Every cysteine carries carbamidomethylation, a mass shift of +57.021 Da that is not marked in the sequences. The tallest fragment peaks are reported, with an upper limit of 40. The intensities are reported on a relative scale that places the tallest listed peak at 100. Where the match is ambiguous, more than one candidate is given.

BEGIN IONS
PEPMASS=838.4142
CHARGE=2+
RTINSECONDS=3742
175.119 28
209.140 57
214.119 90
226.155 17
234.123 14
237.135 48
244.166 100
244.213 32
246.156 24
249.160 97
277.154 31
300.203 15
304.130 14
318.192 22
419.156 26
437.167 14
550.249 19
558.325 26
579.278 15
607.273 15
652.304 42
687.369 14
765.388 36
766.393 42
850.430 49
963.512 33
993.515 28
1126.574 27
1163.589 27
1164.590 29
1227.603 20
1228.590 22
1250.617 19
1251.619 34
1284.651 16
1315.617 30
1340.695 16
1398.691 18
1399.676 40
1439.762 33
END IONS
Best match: LYDGTYIYESGGIPK
Posterior probability: 0.99
Lower-ranked matches: none in contention
Formula: C78H114N16O25
Theoretical neutral mass: 1674.8141 Da
Precursor mass error: -0.2 ppm
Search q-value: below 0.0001
Source protein: Zn-dependent peptidase, putative (EHI_124430, C4LZH9)
Taxon: Entamoeba histolytica
Measured neutral mass: 1674.814 Da
Marked peaks:
226.155: y2-H2O
244.166: y2
249.160: a2
277.154: b2
437.167: internal YDGT
550.249: b5
558.325: y6
687.369: y7
850.430: y8
963.512: y9
1126.574: y10
1284.651: y12
1399.676: y13

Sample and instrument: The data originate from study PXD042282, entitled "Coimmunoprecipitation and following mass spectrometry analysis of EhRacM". Sample organism: Entamoeba histolytica HM-1:IMSS. The peptides result from digestion with trypsin. The spectra were recorded on Orbitrap Fusion Lumos.